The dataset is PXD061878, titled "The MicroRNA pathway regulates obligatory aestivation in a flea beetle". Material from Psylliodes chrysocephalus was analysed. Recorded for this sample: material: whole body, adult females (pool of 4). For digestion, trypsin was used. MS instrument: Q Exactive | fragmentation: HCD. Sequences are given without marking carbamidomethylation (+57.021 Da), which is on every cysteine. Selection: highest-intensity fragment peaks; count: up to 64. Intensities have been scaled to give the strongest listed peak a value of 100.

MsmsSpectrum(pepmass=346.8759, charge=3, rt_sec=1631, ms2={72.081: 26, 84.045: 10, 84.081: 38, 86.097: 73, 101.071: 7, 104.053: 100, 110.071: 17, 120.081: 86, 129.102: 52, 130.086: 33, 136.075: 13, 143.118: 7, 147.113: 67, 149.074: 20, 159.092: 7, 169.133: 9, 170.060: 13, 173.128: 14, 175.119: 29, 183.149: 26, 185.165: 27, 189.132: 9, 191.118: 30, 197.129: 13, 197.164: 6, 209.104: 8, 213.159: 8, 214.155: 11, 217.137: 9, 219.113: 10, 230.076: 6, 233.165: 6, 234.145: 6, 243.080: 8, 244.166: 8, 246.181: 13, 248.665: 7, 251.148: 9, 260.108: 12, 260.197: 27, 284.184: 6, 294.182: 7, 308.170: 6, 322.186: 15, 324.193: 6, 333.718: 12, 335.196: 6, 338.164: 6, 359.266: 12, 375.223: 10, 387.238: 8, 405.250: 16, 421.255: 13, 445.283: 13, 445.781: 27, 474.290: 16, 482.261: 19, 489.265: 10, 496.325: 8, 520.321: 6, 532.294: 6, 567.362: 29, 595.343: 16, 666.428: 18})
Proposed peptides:
  MQLVAHLVK (0.99)
Modified residues: none
Calculated mass: 1037.6056 Da
Precursor mass error: +0.3 ppm
Source protein: CDGSH iron-sulfur domain-containing protein 2 homologue (PSYICH_LOCUS2289, A0A9P0CHN1)
Residues: 1-9
Species: Psylliodes chrysocephalus
Measured neutral mass: 1037.606 Da
Marked peaks: Imm-V at 72.081; Imm-Q-NH3 at 84.045; Imm-K-NH3 at 84.081; Imm-L/I at 86.097; Imm-Q at 101.071; Imm-M at 104.053; Imm-H at 110.071; y1-H2O at 129.102; y1-NH3 at 130.086; y1 at 147.113; b2-NH3 at 243.080; y2 at 246.181; y4^2 at 248.665; b2 at 260.108; y5^2 at 284.184; internal-VAH at 308.170; internal-AHL at 322.186; y6^2 at 333.718; y3 at 359.266; internal-LVAH at 421.255; y8-NH3^2 at 445.781; y4 at 496.325; y5 at 567.362; y6 at 666.428